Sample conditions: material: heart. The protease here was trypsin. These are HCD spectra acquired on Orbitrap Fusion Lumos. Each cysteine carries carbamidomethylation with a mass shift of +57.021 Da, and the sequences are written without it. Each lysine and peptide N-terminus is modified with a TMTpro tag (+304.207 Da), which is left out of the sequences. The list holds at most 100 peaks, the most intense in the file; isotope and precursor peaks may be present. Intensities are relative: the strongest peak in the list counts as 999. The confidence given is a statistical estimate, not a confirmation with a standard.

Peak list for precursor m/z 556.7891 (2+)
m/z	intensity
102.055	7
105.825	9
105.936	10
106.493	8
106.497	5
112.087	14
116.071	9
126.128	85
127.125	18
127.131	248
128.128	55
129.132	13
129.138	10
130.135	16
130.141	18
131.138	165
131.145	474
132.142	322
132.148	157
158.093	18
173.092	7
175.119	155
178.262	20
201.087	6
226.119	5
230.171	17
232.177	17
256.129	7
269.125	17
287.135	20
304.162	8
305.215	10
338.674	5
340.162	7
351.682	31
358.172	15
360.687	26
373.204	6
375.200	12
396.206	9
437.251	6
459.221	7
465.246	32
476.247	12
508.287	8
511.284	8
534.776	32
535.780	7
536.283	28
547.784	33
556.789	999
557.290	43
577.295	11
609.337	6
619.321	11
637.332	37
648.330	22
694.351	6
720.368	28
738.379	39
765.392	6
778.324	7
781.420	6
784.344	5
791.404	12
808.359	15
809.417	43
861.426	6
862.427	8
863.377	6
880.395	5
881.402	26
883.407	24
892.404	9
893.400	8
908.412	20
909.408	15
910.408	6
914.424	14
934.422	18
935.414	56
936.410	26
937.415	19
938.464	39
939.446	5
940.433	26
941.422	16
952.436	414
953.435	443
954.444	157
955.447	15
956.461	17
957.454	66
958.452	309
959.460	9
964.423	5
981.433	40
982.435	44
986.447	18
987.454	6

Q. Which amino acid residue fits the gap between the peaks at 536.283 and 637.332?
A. Here the gap is 101.049, a match for threonine (T) with its residue mass of 101.048.

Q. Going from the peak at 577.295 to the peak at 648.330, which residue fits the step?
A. Observed 71.035, residue mass 71.037, matched to alanine (A).

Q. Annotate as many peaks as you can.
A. 175.119 [y1] | 304.162 [y2] | 375.200 [y3] | 476.247 [y4] | 577.295 [y5] | 648.330 [y6] | 465.246 [b1] | 536.283 [b2] | 637.332 [b3] | 738.379 [b4] | 809.417 [b5] | 938.464 [b6] | 158.093 [y1-NH3] | 287.135 [y2-NH3] | 358.172 [y3-NH3] | 459.221 [y4-NH3] | 619.321 [b3-H2O] | 720.368 [b4-H2O] | 791.404 [b5-H2O] | 437.251 [a1] | 508.287 [a2] | 609.337 [a3] | 781.420 [a5] | 547.784 [precursor-H2O^2] | 556.789 [precursor^2] | 102.055 [immonium E] | 112.087 [immonium R-NH3] | 305.215 [whole tag] | 126.128 [tag reporter] | 127.125 [tag reporter] | 127.131 [tag reporter] | 128.128 [tag reporter] | 129.132 [tag reporter] | 129.138 [tag reporter] | 130.135 [tag reporter] | 130.141 [tag reporter] | 131.138 [tag reporter] | 131.145 [tag reporter] | 132.142 [tag reporter] | 132.148 [tag reporter] | 557.290 [precursor^2 13C]

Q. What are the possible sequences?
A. {"CATTAER": "very strong"}